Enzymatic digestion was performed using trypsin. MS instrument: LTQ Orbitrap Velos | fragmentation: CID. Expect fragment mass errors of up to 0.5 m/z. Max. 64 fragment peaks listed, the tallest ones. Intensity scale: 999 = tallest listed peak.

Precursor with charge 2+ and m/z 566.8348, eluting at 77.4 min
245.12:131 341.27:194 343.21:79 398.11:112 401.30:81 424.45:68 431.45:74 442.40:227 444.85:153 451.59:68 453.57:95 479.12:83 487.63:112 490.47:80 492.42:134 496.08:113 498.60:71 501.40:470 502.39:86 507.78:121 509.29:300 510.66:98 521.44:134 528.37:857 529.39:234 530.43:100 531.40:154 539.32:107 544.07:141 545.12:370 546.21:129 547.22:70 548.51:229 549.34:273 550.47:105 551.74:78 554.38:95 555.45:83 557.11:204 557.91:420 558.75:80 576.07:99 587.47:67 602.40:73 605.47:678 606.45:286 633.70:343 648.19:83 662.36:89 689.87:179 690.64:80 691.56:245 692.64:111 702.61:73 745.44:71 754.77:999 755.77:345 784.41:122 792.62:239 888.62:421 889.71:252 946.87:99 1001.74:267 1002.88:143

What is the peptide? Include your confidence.
  KIVTYPGELL	99%

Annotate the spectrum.
y5+	528.37
b5+	605.47
b9++	501.40
b8+	888.62
prec-H2O++	557.91
b5+ 13C	606.45
b9+	1001.74
b8+ 13C	889.71
y6+	691.56
y7+	792.62
y5+ 13C	529.39
b4+	442.40
b3+	341.27
b9+ 13C	1002.88
y2+	245.12
y6+ 13C	692.64
y4+	431.45
b6+	702.61
b4-H2O+	424.45
b5-H2O+	587.47